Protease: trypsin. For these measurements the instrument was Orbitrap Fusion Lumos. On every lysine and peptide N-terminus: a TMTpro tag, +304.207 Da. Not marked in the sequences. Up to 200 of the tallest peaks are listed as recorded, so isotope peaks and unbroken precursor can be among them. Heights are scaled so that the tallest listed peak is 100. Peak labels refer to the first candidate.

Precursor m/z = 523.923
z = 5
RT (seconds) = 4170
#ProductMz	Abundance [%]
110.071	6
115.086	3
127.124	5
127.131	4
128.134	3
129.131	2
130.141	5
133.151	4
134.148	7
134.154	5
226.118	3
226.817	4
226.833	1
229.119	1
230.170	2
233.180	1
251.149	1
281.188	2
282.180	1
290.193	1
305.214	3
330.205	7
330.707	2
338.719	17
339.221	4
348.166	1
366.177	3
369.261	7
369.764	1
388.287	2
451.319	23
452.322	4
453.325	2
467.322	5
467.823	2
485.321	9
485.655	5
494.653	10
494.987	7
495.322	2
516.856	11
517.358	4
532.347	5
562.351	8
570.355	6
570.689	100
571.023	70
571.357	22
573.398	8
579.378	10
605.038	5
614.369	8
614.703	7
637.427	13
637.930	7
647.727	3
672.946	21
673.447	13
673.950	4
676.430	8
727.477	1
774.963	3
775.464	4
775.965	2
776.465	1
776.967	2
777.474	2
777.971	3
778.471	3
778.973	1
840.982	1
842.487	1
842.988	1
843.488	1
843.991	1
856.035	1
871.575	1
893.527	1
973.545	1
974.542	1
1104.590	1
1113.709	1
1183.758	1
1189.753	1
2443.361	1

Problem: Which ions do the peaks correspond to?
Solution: 451.319 y_1 +K, 579.378 y_2 +Q, 290.193 y_2^2, 676.430 y_3 +P, 338.719 y_3^2, 369.261 b_1^2 +K, 467.322 b_3^2 +PV, 516.856 b_4^2 +V, 573.398 b_5^2 +L, 637.427 b_6^2 +Q, 672.946 b_7^2 +A, 494.653 b_8^3 +H, 532.347 b_9^3 +L, 570.689 b_10^3 +D, 614.369 b_11^3 +M, 562.351 y_2-NH3, 330.205 y_3-NH3^2, 226.118 internal PQ, 229.119 internal LD, 251.149 internal HL, 366.177 internal HLD, 110.071 immonium H, 305.214 intact tag, 127.124 reporter, 127.131 reporter, 128.134 reporter, 129.131 reporter, 130.141 reporter, 133.151 reporter, 134.148 reporter, 134.154 reporter, 330.707 y_3-NH3^2+i, 339.221 y_3^2+i, 369.764 b_1^2+i, 452.322 y_1+i, 453.325 y_1+2i, 467.823 b_3^2+i, 494.987 b_8^3+i, 495.322 b_8^3+2i, 517.358 b_4^2+i, 571.023 b_10^3+i, 571.357 b_10^3+2i, 614.703 b_11^3+i, 637.930 b_6^2+i, 673.447 b_7^2+i, 673.950 b_7^2+2i

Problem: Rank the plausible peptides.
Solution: KPVVLQAHLDMVPQK, probability 0.99

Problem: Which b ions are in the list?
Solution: b1, b3, b4, b5, b6, b7, b8, b9, b10 and b11.

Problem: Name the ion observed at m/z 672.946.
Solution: Peak at m/z 672.946, assigned b_7^2: the first 7 residues (KPVVLQA), charge 2+.

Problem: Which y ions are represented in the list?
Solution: y1, y2 and y3.

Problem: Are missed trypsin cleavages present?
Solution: None were missed.